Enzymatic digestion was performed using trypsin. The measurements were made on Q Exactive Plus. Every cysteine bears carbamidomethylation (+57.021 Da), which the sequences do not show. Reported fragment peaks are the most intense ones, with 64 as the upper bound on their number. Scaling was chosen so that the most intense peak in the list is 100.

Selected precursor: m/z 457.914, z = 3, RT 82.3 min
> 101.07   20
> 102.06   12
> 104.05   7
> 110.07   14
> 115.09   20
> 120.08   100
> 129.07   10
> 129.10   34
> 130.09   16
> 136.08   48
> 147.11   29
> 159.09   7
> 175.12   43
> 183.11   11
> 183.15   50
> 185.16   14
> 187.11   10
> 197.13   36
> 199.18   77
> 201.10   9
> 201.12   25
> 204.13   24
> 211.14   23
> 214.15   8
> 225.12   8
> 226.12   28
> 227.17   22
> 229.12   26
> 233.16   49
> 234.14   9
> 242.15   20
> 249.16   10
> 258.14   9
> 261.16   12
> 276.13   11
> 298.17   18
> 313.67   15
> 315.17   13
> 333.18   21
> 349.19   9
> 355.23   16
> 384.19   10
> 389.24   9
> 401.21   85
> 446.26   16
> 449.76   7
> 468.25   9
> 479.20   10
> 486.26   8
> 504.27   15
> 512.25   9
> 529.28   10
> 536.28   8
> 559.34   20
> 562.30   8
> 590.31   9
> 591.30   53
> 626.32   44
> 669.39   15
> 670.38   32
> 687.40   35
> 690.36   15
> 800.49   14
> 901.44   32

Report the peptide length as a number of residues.
It contains 12 residues.

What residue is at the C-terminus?
R, that is, arginine.

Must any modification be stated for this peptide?
No modifications to list.

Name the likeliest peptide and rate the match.
FLPISSTPQPER
Assignment confidence: almost certain, 99%

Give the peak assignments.
101.07 -> imm. Q, 102.06 -> imm. E, 120.08 -> imm. F, 175.12 -> y1+, 233.16 -> a2+, 261.16 -> b2+, 298.17 -> int. PIS, 313.67 -> y5++, 384.19 -> y3-NH3+, 401.21 -> y3+, 486.26 -> int. PISST, 512.25 -> y4-NH3+, 529.28 -> y4+, 626.32 -> y5+, 901.44 -> y8+